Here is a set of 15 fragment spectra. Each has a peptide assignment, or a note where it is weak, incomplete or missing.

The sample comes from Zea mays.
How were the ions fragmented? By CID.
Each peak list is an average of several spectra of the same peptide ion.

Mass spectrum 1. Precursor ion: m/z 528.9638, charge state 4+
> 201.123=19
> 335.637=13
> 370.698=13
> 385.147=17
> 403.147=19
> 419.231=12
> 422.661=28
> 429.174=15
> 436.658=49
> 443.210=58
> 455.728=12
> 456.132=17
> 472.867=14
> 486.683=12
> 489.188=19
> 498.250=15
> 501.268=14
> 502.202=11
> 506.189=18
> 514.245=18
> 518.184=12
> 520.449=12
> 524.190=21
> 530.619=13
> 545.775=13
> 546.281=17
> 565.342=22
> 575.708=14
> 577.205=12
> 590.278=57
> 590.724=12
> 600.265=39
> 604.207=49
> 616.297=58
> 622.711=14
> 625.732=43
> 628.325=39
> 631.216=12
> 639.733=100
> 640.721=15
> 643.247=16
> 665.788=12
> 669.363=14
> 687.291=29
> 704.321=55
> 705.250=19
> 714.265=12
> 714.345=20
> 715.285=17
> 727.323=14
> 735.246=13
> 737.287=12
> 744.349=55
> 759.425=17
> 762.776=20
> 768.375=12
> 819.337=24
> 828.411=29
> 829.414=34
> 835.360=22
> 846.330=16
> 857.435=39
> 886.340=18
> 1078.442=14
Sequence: C(cam)AHHNN(deam)HYDGAMNFMHR (uncertain); else C(cam)AHHN(deam)NHYDGAMNFMHR (uncertain)
Protein's organism: Zea mays
Fragment annotation (first sequence):
639.73,b11++
443.21,y3+
590.28,y4+
704.32,y5+
604.21,b10++
436.66,b7++
687.29,y5-NH3+
835.36,y6+
524.19,MNFM internal
403.15,b10+++
705.25,b12++
506.19,b4+
575.71,b9++
1078.44,y9+
735.25,b6+
631.22,b11-NH3++
518.18,b8++

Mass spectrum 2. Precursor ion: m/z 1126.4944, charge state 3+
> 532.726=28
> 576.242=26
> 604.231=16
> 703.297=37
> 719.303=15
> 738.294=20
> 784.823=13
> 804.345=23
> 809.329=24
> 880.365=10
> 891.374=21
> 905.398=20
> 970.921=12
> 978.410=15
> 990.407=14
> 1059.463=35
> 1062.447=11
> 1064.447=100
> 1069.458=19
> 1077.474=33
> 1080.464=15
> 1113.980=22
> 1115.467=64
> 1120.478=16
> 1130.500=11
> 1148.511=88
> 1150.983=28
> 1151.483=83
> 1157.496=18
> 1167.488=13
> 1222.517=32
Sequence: AVSC(cam)GEVTSSVAPC(cam)LGYAMGSAASPSAAC(cam)C(cam)SGVR (probable)
PTMs: carbamidomethylation on C4, carbamidomethylation on C14, carbamidomethylation on C29 and carbamidomethylation on C30
Bonds covered: 15 of 33
Fragment annotation:
1064.45,y10+
1148.51,b12+
1151.48,y11+
1115.47,y22++
703.30,b7+
1059.46,b11-H2O+
1077.47,b11+
1222.52,y12+
1150.98,y23++
532.73,y10++
576.24,y11++
809.33,y7+
804.35,b8+
891.37,b9+
738.29,y6+
604.23,b6+
1120.48,precursor-H2O+++
978.41,b10+
719.30,y15++
784.82,y16++
1130.50,b12-H2O+
880.37,y8+

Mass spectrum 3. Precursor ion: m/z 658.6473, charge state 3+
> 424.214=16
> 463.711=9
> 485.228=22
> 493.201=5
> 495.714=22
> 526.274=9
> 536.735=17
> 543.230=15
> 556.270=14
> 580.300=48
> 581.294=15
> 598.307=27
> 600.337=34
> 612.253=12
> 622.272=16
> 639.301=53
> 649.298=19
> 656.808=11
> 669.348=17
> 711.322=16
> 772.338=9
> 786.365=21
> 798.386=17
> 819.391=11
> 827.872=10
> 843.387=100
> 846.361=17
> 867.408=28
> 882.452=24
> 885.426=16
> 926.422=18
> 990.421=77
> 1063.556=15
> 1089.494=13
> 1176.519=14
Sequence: AAINDIAESVM(ox)GFNTNYK (secure)
PTMs: oxidation on M11
Bonds covered: 10 of 17
Fragment annotation:
843.39,y7+
990.42,y8+
639.30,y5+
580.30,b6-H2O+
867.41,b9-H2O+
598.31,b6+
485.23,b5+
495.71,y8++
786.37,y6+
926.42,y8-CH4SO+
798.39,b8+
536.74,y9-NH3++
669.35,b7+
885.43,b9+
424.21,y3+
622.27,y5-NH3+
581.29,b6-H2O+ isotope
1176.52,y10+
1089.49,y9+
463.71,y8-CH4SO++
493.20,NTNY internal

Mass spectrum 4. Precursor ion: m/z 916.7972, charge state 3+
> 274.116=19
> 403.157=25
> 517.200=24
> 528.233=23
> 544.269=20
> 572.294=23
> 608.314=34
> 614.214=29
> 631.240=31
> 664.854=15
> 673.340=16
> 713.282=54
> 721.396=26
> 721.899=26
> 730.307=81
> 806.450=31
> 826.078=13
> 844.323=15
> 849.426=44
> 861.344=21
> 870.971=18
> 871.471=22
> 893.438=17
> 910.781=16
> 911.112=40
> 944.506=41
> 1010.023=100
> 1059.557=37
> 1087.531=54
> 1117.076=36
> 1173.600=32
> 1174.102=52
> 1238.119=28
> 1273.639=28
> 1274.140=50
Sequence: AMAENNVMFEGILLKPSMVTPGAEAK (secure)
PTMs: none
Bonds covered: 15 of 25
Fragment annotation:
1010.02,y19++
730.31,b7+
1087.53,y11+
713.28,b7-NH3+
1174.10,y22++ isotope
1274.14,y24++ isotope
849.43,y24+++
944.51,y18++
911.11,precursor-NH3+++
1059.56,y20++
608.31,y12++
1173.60,y22++
631.24,b6+
806.45,y16++
614.21,b6-NH3+
1273.64,y24++
1238.12,y23++
721.90,y14++ isotope
721.40,y14++
403.16,b4+
517.20,b5+
572.29,y6+
871.47,y17++ isotope
861.34,b8+
544.27,y11++
274.12,b3+
870.97,y17++
673.34,y7+
910.78,precursor-H2O+++
844.32,b8-NH3+
664.85,y13++

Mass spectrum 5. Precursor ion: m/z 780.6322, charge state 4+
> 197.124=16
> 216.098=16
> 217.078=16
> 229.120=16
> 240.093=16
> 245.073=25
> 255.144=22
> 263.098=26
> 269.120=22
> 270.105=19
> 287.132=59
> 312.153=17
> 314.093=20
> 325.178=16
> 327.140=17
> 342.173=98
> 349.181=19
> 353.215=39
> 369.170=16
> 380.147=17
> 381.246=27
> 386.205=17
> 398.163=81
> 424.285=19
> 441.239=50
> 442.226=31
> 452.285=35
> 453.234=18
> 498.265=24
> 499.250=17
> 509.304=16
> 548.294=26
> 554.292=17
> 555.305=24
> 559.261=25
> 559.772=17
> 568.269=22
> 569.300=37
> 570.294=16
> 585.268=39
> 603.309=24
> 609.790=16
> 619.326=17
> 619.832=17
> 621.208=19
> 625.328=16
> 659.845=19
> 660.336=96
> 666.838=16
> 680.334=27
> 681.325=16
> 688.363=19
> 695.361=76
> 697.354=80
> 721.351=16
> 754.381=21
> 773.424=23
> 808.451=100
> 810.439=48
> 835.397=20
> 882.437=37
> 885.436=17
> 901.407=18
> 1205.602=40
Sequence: APIAVGDALPDGQLGWFDENDQLQQVSVH (probable)
PTMs: none
Bonds covered: 13 of 28
Fragment annotation:
808.45,b9+
342.17,y3+
398.16,PDGQ internal
697.35,y6+
695.36,b8+
441.24,y4+
810.44,y7+
1205.60,b13+
353.22,b4+
569.30,y5+
452.29,b5+
381.25,PIAV internal
680.33,y6-NH3+
498.27,QLQQ internal
255.14,y2+
568.27,PDGQLG internal
270.11,PDG internal
424.29,a5+
349.18,y6++
901.41,y15++
570.29,y5+ isotope
509.30,b6+

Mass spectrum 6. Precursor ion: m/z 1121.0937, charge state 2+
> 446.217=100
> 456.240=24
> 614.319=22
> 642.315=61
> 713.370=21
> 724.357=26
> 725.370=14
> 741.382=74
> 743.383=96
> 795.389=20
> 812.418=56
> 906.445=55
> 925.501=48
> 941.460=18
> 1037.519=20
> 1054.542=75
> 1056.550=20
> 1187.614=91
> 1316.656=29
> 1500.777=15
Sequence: DLINWVALEPAIYPSIPSDK (probable)
PTMs: none
Bonds covered: 9 of 19
Protein's organism: Zea mays
Fragment annotation:
446.22,y4+
743.38,y7+
1187.61,y11+
1054.54,b9+
741.38,b6+
642.32,b5+
812.42,b7+
906.45,y8+
925.50,b8+
1316.66,y12+
724.36,b6-NH3+
456.24,b4+
614.32,a5+
795.39,b7-NH3+
1037.52,b9-NH3+
1500.78,y14+
725.37,y7-H2O+

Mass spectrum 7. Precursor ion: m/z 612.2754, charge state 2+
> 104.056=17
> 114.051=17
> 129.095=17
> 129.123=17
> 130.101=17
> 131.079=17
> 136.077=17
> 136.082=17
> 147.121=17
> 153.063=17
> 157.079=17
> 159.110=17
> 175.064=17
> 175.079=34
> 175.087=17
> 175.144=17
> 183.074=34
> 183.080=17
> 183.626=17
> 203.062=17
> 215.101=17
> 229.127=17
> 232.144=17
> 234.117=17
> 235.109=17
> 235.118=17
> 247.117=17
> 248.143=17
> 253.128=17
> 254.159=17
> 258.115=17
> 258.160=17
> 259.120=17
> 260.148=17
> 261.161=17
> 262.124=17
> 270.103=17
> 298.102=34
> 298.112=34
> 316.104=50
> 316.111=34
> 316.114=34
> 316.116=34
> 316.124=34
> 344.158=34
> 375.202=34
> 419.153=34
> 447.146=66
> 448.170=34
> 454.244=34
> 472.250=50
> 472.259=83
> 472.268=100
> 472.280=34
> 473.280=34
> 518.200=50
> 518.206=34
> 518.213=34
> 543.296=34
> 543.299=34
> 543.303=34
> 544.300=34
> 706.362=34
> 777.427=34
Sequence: (ac)-AADM(ox)AYAPPMK (secure)
PTMs: acetylation on the N-terminus and oxidation on M4
Bonds covered: 6 of 10
Fragment annotation:
472.26,y4+
447.15,b4+
518.20,b5+
375.20,y3+
419.15,a4+
454.24,y4-H2O+
543.30,y5+
706.36,y6+
777.43,y7+
114.05,b1+
136.08,immonium Y
260.15,y2-H2O+

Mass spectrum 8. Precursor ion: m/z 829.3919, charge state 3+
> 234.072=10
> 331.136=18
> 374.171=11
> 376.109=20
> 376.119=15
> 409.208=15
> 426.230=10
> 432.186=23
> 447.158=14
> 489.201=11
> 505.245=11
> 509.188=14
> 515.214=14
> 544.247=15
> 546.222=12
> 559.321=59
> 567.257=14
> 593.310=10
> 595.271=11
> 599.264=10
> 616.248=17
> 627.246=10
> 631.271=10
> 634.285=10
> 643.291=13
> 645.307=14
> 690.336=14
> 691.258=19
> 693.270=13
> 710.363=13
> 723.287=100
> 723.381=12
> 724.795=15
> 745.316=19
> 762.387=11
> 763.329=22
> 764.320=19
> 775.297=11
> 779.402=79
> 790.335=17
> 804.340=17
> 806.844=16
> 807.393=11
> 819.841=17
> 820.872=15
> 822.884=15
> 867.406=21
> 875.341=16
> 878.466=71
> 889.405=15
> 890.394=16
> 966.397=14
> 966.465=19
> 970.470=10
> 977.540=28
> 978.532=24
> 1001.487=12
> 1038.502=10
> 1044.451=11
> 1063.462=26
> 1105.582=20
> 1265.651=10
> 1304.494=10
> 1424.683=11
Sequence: AC(cam)VTTTEEAVASC(cam)Q(deam)VVGYPAMIK (probable)
PTMs: carbamidomethylation on C2, carbamidomethylation on C13 and deamidation on Q14
Bonds covered: 10 of 22
Fragment annotation:
779.40,y7+
878.47,y8+
559.32,y5+
977.54,y9+
978.53,y9+ isotope
432.19,b4+
763.33,b7+
764.32,b7+ isotope
745.32,b7-H2O+
331.14,b3+
515.21,b5-H2O+
1424.68,y13+
762.39,y14++
1044.45,b10-H2O+
634.29,b6+

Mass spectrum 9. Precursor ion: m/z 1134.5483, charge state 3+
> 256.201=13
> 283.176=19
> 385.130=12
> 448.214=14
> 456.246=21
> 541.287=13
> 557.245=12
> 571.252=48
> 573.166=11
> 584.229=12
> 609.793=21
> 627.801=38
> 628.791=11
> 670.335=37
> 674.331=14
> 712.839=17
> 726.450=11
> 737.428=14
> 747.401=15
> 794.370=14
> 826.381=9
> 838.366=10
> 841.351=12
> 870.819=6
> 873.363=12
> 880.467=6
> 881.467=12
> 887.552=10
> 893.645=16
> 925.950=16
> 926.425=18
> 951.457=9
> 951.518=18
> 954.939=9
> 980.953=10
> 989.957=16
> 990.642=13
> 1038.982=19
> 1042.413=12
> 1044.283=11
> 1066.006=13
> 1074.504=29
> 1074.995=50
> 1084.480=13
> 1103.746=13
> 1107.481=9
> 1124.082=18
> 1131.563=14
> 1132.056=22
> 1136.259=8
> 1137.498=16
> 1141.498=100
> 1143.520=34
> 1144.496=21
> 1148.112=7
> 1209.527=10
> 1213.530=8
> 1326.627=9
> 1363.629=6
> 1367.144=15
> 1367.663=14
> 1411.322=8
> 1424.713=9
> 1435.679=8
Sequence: ALVDAAEPLAADEEVGPDDVVALPYSSGTTGM(ox)PK (probable)
PTMs: oxidation on M32
Bonds covered: 10 of 33
Fragment annotation:
1141.50,y11+
571.25,y11++
627.80,y12++
670.34,b7+
951.52,b10+
712.84,y14++
925.95,y18++
448.21,y4+
794.37,y8+
256.20,a3+
541.29,b6+
385.13,GPDD internal
1424.71,y14+
880.47,b9+

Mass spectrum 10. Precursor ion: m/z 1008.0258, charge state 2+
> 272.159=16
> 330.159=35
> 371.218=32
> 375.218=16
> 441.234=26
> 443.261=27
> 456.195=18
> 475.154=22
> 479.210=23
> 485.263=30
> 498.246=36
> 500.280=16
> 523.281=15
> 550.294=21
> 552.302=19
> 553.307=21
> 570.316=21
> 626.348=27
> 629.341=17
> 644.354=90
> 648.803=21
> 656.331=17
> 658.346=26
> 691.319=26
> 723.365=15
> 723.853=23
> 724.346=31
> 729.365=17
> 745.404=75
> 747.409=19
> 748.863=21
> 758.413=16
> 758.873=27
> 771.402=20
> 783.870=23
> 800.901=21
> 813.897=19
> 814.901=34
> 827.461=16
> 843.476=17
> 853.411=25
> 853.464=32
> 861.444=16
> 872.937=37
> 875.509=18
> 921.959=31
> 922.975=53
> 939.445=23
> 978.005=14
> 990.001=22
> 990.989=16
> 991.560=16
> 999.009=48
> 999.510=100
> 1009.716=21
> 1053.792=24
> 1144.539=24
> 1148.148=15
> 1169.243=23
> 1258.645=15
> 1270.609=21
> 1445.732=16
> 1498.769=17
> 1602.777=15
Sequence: ATVVQASTIFHDTPATLDK (secure)
PTMs: none
Bonds covered: 10 of 18
Fragment annotation:
999.51,precursor-NH3++
644.35,y6+
745.40,y7+
999.01,precursor-H2O++
498.25,PATLD internal
330.16,TLD internal
853.46,b9-H2O+
371.22,b4+
921.96,y17++
626.35,y6-H2O+
758.87,y14++
1144.54,y10+
553.31,b6-NH3+
1270.61,b12+
570.32,b6+
813.90,y15-H2O++
552.30,b6-H2O+
629.34,y11++
1498.77,y14-H2O+
272.16,b3+
375.22,y3+
758.41,b8+
1445.73,y13+
723.37,y13++

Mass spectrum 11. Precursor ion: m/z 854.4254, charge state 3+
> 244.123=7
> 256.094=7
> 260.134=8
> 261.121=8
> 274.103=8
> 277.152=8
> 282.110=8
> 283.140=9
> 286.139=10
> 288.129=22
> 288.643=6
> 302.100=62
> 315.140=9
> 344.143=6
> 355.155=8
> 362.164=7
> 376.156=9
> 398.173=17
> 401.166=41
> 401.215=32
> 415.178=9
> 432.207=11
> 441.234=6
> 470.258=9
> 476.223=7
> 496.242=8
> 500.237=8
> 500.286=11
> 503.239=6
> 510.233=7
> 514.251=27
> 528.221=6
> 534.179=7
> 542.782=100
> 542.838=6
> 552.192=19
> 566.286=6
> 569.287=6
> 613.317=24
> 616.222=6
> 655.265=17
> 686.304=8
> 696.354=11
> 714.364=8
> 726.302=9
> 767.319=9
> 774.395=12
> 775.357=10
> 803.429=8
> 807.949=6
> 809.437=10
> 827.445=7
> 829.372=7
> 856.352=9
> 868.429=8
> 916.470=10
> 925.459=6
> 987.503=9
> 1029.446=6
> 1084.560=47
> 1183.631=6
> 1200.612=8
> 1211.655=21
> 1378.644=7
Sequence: DGEVLVTISGYEDVPANDEQALVK (probable)
PTMs: none
Bonds covered: 10 of 23
Fragment annotation:
542.78,y10++
302.10,b3+
1084.56,y10+
401.17,b4+
514.25,b5+
613.32,b6+
655.27,PANDEQ internal
696.35,b7-H2O+
916.47,y8+
809.44,b8-H2O+
286.14,GEV internal
283.14,PAN internal
987.50,y9+
714.36,b7+
274.10,a3+
496.24,b5-H2O+
1378.64,b13+
827.45,b8+
1183.63,y11+
344.14,EDV internal

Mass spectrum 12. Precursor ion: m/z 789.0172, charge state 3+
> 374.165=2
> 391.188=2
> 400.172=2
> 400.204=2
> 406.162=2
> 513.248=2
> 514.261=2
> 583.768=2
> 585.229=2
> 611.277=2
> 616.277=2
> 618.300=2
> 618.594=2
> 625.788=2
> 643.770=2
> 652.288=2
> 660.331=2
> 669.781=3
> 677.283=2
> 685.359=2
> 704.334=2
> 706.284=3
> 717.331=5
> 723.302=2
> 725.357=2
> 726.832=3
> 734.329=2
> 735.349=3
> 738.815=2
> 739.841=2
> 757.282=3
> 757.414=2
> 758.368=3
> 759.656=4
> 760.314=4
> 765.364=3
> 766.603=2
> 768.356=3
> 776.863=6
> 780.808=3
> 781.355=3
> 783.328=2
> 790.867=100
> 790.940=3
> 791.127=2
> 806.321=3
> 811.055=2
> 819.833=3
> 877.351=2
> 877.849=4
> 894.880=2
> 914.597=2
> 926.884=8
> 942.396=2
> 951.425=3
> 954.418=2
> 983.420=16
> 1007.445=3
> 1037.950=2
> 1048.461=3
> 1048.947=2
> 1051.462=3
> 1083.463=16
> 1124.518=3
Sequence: AQAELVDYHGSGMSIM(ox)EMSHR (uncertain); else AQAELVDYHGSGMSIMEM(ox)SHR (outside chance)
Fragment annotation (first sequence):
983.42,y17++
1083.46,y19++
926.88,y16++
669.78,y12++
1051.46,y19-CH4SO++
806.32,y6+
819.83,y14++
951.43,y17-CH4SO++
783.33,precursor-NH3+++
513.25,b5+
400.17,b4+
877.35,y15++
894.88,y16-CH4SO++

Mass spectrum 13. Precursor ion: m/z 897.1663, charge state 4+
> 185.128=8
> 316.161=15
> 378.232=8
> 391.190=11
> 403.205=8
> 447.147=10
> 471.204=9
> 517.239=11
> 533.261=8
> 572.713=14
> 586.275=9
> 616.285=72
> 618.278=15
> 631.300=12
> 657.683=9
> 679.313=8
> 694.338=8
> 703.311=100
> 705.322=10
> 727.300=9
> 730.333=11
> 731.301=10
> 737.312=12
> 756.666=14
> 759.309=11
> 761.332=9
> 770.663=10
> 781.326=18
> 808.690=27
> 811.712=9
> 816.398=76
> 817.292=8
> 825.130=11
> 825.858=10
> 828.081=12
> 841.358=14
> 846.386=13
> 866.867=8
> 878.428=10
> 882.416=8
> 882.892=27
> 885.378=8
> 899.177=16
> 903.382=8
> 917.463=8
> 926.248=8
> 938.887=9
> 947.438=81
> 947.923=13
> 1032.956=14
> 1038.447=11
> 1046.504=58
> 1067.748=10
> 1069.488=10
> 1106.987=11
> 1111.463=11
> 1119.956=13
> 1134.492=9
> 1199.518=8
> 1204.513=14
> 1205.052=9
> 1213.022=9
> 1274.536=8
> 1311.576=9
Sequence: AIMSNEEFDNLKEELMWEGSSVVMLSPDEQK (probable)
PTMs: none
Bonds covered: 13 of 30
Fragment annotation:
703.31,y6+
947.44,y8+
816.40,y7+
616.29,y5+
1046.50,y9+
316.16,b3+
1032.96,y18++
846.39,y15++
947.92,b16++
517.24,b5+
825.86,b14++
1134.49,y29+++
761.33,b13++
938.89,b16-H2O++
1311.58,b23-NH3++
882.42,b15++
185.13,b2+
403.21,b4+
903.38,y16-NH3++

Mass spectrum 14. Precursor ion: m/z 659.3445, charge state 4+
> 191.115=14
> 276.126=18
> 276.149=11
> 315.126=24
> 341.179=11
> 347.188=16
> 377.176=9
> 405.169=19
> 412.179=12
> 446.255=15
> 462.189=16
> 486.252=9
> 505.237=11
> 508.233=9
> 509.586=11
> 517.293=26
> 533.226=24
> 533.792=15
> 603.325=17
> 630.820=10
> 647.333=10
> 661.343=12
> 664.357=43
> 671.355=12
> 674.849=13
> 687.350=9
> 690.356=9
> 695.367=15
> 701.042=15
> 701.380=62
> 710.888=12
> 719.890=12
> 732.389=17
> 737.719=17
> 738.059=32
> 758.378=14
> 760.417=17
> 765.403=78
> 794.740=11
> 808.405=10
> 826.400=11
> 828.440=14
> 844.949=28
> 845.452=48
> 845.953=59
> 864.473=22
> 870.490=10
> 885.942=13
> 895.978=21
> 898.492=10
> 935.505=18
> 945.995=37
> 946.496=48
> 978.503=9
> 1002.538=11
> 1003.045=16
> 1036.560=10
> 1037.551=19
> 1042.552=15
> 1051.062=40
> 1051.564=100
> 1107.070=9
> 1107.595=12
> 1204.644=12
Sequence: AFGEQ(deam)PITTPHIHPATAVTFAVAEK (secure)
PTMs: deamidation on Q5
Bonds covered: 18 of 24
Fragment annotation:
765.40,y7+
845.95,y16++ 2nd isotope
845.45,y16++ isotope
946.50,y18++ isotope
664.36,y6+
1051.06,y20++
946.00,y18++
844.95,y16++
517.29,y5+
864.47,y8+
405.17,b4+
276.13,b3+
935.51,y9+
1003.05,y19++ isotope
347.19,y3+
446.26,y4+
1042.55,y20-NH3++
701.04,y20+++
191.12,a2+
885.94,b17++
1107.60,y11+
671.36,y13++
1204.64,y12+
1002.54,y19++
341.18,PATA internal
276.15,y2+
1036.56,y10+
1107.07,y21-NH3++
377.18,a4+

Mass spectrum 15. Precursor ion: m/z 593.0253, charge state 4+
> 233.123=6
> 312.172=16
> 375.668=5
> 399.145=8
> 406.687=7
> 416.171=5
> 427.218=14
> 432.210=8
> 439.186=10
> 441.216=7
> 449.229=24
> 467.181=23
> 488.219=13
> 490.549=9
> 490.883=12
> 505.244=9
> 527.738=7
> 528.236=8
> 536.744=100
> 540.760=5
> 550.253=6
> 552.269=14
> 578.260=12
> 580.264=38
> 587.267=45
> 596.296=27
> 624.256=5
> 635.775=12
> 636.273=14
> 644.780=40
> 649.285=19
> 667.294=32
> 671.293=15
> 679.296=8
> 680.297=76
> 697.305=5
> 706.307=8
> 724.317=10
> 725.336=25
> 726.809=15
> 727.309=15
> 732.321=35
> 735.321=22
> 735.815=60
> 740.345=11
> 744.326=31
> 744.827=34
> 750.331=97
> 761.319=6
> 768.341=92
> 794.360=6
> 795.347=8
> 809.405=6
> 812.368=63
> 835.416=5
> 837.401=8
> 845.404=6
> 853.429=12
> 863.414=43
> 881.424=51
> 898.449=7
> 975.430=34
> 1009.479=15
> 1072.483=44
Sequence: AEEHLSTLQ(deam)ADTPYSEFHHR (secure)
PTMs: deamidation on Q9
Bonds covered: 16 of 19
Protein's organism: Zea mays
Fragment annotation:
536.74,y8++
750.33,b7-H2O+
768.34,b7+
680.30,y11++
812.37,y6+
735.82,y12-H2O++
881.42,b8+
587.27,y9++
1072.48,y8+
863.41,b8-H2O+
644.78,y10++
580.26,b5+
732.32,b19+++
975.43,y7+
667.29,b6+
596.30,y4+
725.34,y5+
449.23,y3+
467.18,b4+
649.29,b12++
312.17,y2+
671.29,y11-H2O++
636.27,y10-H2O++ isotope
552.27,a5+
488.22,y7++
635.78,y10-H2O++
578.26,y9-H2O++
853.43,a8+
740.35,a7+
439.19,a4+
528.24,y8-NH3++
795.35,y6-NH3+
406.69,y6++
441.22,b8++
527.74,y8-H2O++
761.32,PYSEFH internal
794.36,y6-H2O+
375.67,b7-H2O++
624.26,PYSEF internal